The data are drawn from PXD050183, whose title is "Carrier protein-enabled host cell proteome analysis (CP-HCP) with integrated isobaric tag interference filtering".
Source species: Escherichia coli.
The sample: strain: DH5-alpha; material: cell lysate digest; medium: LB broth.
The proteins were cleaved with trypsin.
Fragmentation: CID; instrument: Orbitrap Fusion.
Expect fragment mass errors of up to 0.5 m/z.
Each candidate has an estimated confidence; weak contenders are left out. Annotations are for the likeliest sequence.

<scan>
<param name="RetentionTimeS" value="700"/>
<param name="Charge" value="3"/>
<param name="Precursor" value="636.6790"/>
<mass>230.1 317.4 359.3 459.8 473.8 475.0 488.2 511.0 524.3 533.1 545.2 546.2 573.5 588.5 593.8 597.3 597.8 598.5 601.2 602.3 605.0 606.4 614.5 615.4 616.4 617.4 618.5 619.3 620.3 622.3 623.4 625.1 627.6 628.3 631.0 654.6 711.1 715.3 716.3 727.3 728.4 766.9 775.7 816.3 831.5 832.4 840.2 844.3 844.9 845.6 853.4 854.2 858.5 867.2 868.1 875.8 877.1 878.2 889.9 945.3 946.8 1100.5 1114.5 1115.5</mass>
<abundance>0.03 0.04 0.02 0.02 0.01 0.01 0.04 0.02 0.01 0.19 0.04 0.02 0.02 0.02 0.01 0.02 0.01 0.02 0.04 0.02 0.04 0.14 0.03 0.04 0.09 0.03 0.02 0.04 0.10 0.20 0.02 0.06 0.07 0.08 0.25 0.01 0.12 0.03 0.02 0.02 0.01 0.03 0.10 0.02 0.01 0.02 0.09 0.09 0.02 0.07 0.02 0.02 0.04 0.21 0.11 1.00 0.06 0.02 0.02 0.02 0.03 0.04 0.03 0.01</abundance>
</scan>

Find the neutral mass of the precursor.
Mass (neutral) 1907.015 Da, computed as (m/z − 1.00728) × 3.

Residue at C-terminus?
Residue: arginine (R).

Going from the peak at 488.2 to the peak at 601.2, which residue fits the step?
Gap: 113.0 | Match: leucine or isoleucine (L/I) | Residue mass: 113.1

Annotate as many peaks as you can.
317.4 = y3^2+; 359.3 = b1; 488.2 = b2; 533.1 = y7^2+; 573.5 = a3; 601.2 = b3; 602.3 = b3 iso1; 615.4 = y3-H2O; 616.4 = y3-NH3; 617.4 = y3-NH3 iso1; 631.0 = p-H2O^3+; 711.1 = y10^2+; 715.3 = b4; 775.7 = y11^2+; 844.3 = b5; 858.5 = b11-H2O^2+; 867.2 = b11^2+; 945.3 = b6

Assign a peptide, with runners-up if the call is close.
* [+229.1629]-EELNETNSETK[+229.1629]R	99%